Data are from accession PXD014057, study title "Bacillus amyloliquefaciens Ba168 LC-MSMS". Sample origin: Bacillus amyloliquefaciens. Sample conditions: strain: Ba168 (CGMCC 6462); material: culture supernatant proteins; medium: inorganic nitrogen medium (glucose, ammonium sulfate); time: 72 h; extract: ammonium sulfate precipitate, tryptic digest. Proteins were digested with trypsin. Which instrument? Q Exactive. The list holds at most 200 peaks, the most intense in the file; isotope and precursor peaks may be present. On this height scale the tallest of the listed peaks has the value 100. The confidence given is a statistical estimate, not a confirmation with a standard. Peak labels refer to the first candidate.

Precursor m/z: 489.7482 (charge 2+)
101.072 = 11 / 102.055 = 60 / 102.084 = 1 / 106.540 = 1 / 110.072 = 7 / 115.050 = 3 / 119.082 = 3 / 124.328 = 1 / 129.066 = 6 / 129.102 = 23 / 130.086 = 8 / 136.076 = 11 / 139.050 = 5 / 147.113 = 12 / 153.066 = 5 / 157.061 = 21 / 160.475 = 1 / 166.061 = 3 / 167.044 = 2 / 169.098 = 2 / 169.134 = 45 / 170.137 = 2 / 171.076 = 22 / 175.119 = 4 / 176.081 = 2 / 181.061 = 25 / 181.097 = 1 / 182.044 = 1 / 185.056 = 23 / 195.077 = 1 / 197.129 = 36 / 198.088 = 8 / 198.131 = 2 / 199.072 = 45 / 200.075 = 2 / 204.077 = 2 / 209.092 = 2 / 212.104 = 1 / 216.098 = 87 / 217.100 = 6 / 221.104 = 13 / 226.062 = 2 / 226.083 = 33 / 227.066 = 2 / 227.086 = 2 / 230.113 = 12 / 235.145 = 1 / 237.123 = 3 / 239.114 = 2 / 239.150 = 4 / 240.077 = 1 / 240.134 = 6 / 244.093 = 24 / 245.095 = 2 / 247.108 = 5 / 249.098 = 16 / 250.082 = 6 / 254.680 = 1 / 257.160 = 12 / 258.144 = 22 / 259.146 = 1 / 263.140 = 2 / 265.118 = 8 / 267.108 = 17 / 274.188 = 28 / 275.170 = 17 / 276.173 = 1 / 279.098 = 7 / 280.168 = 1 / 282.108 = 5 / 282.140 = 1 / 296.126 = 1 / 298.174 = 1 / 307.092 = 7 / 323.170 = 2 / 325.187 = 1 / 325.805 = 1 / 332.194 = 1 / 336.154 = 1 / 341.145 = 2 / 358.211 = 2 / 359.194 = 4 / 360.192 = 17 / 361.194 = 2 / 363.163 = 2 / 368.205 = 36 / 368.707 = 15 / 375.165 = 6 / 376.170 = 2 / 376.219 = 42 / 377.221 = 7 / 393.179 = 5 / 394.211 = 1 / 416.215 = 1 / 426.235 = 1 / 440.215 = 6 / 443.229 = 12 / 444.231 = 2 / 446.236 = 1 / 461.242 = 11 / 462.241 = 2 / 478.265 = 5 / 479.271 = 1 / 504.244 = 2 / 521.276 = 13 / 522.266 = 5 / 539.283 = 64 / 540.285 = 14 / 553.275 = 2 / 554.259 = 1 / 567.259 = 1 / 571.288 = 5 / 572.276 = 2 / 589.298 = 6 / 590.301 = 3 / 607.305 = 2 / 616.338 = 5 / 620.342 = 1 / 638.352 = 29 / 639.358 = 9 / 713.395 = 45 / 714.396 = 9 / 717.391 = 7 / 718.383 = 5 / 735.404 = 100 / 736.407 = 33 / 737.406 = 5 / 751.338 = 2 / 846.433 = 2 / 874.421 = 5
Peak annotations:
735.404,y(6)
216.098,a(2)
539.283,y(4)
102.055,Imm-E
169.134,PV-CO internal
376.219,y(3)
197.129,PV internal
368.205,y(6)++
736.407,y(6) 13C
226.083,b(2)-H2O
638.352,y(5)
244.093,b(2)
129.102,y(1)-H2O
258.144,y(2)-NH3
360.192,PVY internal
275.170,y(2)
368.707,y(6)++ 13C
540.285,y(4) 13C
521.276,y(4)-H2O
230.113,TQ internal
257.160,y(2)-H2O
147.113,y(1)
101.072,Imm-Q
461.242,PVYT internal
136.076,Imm-Y
639.358,y(5) 13C
265.118,YT internal
130.086,y(1)-NH3
377.221,y(3) 13C
717.391,y(6)-H2O
440.215,b(4)
589.298,PVYTQ internal
217.100,a(2) 13C
375.165,YTQ-H2O internal
247.108,YT-H2O internal
718.383,y(6)-NH3
737.406,y(6) 13C2
393.179,YTQ internal
359.194,y(3)-NH3
590.301,PVYTQ internal 13C
237.123,YT-CO internal
341.145,b(3)
198.131,PV internal 13C
170.137,PV-CO internal 13C
263.140,VY internal
245.095,b(2) 13C
361.194,PVY internal 13C
227.086,b(2)-H2O 13C
846.433,y(7)-H2O
227.066,b(2)-NH3
462.241,PVYT internal 13C
358.211,y(3)-H2O
376.170,YTQ-H2O internal 13C
235.145,VY-CO internal
259.146,y(2)-NH3 13C
620.342,y(5)-H2O
276.173,y(2) 13C
212.104,TQ-H2O internal
Possible peptides:
1. NEPVYTQK	confident
Mods: none
Chemical formula: C43H67N11O15
Monoisotopic mass: 977.4818 Da
Explained intensity: 67%
Cleavages seen: 6 of 7
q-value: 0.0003
Neutral mass: 977.482 Da
Order not shown by the fragments: N1-E2